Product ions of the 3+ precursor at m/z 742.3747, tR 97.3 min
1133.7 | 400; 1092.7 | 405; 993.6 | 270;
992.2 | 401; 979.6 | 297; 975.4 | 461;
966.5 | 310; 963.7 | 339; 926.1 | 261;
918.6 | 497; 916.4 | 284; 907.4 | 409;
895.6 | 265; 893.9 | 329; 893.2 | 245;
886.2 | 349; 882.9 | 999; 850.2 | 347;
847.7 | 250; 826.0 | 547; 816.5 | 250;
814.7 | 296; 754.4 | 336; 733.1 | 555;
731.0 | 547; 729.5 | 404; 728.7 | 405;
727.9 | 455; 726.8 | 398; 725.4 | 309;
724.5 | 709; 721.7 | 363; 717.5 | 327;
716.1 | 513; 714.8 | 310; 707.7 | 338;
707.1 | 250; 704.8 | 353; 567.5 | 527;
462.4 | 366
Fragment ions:
462.4  y4+
1133.7  y10+
567.5  y10++
979.6  b7+
1092.7  b8+ +L
726.8  b11++ +PMM
882.9  b14++ +QAI
926.1  b15++ +S
814.7  b6-H2O+
826.0  y14++ or b13++
Best hit: [Carbamidomethyl]-KIEFEQFLPMMQAISNNK
Chance of being right: 20%
Runners-up: KIEFE[Carbamidomethyl]QFLPMMQAISNNK, 10%; K[Carbamidomethyl]IEFEQFLPMMQAISNNK, 5%; another sequence or form, 65%
Localization is not certain.

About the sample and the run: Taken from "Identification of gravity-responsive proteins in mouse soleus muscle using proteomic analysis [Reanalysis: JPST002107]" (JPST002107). Species sampled: Mus musculus. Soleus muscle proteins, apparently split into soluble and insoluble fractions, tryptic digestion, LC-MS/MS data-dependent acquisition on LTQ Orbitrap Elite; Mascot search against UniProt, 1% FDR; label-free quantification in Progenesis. Recorded for this sample: strain: C57BL/6J; material: soleus muscle; treatment: hypergravity. The digesting enzyme was trypsin. The instrument used was LTQ Orbitrap Elite. Low-resolution MS/MS; allow 0.5 m/z on fragment masses.